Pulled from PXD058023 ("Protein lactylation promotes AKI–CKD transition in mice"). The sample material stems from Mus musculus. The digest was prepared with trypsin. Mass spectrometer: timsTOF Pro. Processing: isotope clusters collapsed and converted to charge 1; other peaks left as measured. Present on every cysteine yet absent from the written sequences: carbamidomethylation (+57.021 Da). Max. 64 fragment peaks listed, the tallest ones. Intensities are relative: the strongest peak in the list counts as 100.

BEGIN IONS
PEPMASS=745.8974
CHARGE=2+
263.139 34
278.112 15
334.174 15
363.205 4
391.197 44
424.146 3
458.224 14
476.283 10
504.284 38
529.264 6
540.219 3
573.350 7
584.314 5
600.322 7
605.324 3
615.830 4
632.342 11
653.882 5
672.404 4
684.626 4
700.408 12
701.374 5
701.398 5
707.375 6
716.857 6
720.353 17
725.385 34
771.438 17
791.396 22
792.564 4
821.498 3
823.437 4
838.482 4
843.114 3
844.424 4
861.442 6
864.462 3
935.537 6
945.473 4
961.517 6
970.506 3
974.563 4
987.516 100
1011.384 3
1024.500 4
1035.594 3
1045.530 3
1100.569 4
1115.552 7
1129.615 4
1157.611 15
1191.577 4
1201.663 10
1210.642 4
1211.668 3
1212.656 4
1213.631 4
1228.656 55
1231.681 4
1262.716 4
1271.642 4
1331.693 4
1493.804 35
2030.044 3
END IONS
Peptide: YNILPVADGK[hydroxyisobutyryl]APF (good, 90%)
Modified residues: hydroxyisobutyrylation on K10
Precursor error: -1.0 ppm
Explained intensity: 63%
Protein: Pregnancy zone protein (Pzp, Q61838)
Position in protein: 1348-1360
Precursor neutral mass: 1489.780 Da
Peptide ends: one end was not made by the enzyme
Assigned peaks:
263.14	y2
278.11	b2
334.17	y3
363.21	a3
391.20	b3
458.22	internal ADGK[hydroxyisobutyryl]
476.28	a4
504.28	b4
584.31	b5-NH3
605.32	y5
672.40	a6
700.41	b6
720.35	y6
771.44	b7
791.40	y7
970.51	y9-NH3
987.52	y9
1129.62	a10
1157.61	b10
1210.64	b11-H2O
1228.66	b11